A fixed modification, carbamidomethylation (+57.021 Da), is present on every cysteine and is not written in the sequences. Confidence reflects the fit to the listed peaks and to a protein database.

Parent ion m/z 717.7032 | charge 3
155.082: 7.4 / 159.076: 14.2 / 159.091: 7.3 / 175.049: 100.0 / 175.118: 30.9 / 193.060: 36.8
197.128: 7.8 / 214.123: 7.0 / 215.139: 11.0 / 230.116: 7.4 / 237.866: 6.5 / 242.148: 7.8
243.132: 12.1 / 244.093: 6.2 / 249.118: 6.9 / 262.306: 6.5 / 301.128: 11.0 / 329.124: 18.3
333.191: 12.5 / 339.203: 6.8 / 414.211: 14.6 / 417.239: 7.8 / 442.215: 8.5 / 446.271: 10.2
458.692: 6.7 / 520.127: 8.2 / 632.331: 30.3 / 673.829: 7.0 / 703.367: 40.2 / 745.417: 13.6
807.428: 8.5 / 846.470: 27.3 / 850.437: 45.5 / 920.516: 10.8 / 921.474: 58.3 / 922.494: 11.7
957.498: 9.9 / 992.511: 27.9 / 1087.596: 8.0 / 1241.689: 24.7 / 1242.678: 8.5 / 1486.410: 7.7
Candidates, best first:
* SASSGLATLEEIAAFATNELR (prob. 90%)
Molecular formula: C92H151N25O34; Calculated mass: 2150.0855 Da; Error: +1.0 ppm; Intensity explained: 37%; Cleavages seen: 8 of 20; Source protein: ABC transporter domain-containing protein (PTTT1_LOCUS16744, A0A8J9X2W3); Location: 718-738; Taxon: Phaeodactylum tricornutum
Peak identities: 175.12 -> y(1) +R, 417.24 -> y(3) +EL, 632.33 -> y(5) +TN, 703.37 -> y(6) +A, 850.44 -> y(7) +F, 921.47 -> y(8) +A, 992.51 -> y(9) +A, 159.08 -> b(2) +SA, 673.83 -> y(12)-NH3++, 242.15 -> GLA internal

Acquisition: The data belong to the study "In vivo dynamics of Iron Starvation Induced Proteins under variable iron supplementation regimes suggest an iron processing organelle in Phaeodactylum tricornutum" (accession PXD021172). The sample was obtained from Phaeodactylum tricornutum. Proteolysis was carried out with trypsin. The instrument in this experiment was Q Exactive Plus.